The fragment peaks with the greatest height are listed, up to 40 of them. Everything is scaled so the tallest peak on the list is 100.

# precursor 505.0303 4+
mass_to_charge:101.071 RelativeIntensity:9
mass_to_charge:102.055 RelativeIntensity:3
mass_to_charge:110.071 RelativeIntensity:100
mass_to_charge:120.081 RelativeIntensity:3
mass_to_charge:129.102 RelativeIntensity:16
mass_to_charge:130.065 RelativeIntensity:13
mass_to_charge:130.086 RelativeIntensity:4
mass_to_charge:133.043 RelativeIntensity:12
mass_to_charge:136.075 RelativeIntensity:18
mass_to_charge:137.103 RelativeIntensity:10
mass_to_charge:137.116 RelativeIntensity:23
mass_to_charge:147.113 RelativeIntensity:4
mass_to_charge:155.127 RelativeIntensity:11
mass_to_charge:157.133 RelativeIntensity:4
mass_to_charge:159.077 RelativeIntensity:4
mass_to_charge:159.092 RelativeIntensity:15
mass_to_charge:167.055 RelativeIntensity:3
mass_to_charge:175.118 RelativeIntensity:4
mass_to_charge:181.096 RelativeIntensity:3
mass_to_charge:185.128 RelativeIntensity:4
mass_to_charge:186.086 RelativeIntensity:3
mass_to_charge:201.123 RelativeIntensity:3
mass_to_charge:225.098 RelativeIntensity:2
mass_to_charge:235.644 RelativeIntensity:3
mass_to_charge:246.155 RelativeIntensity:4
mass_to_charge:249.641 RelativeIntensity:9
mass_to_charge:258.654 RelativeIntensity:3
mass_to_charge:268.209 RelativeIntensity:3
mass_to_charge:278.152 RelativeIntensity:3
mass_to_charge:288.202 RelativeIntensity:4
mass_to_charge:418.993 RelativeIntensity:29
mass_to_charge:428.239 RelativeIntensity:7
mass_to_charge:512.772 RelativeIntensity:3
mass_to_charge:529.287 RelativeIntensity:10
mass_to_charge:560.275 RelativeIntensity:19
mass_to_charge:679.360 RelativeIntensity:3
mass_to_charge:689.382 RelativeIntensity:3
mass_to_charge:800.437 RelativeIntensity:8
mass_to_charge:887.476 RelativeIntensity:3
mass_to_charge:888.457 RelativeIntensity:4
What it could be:
1. K[Label:13C(6)15N(2)]IEHGALVHHSGTITC[Carbamidomethyl]LK[Label:13C(6)15N(2)], highly likely
Formula: C75[13C]12H145N23[15N]4O25S
Error: +0.6 ppm
Matched intensity: 48%
Bond coverage: 8 of 17
Protein match: p21-activated protein kinase-interacting protein 1 (PAK1IP1, Q9NWT1)
Protein positions: 72-89
Species: Homo sapiens
Precursor neutral mass: 2016.092 Da
Order not fixed by the main ion series: K1-H4, G5-H9, G12-I14
Assignments:
- 102.055: E immonium
- 110.071: H immonium
- 133.043: C(cam) immonium
- 137.116: y1-H2O
- 155.127: y1
- 258.654: b4++
- 268.209: y2
- 428.239: y3
- 512.772: y9++
- 529.287: y4
- 679.360: b13-H2O++
- 800.437: y7
- 887.476: y8

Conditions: The sample analysed here came from Homo sapiens. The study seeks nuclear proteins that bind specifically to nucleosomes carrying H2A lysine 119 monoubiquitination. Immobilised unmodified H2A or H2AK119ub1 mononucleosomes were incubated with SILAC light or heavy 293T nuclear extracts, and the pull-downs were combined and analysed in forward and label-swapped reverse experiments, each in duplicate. Sample details: strain: HEK293T; material: nuclear extract pull-down; extract: mononucleosome pull-down, in-gel digest; bait: H2AK119ub1 mononucleosome and unmodified H2A mononucleosome mixed. For digestion, trypsin was used. Note that the data were acquired on Q Exactive with HCD fragmentation.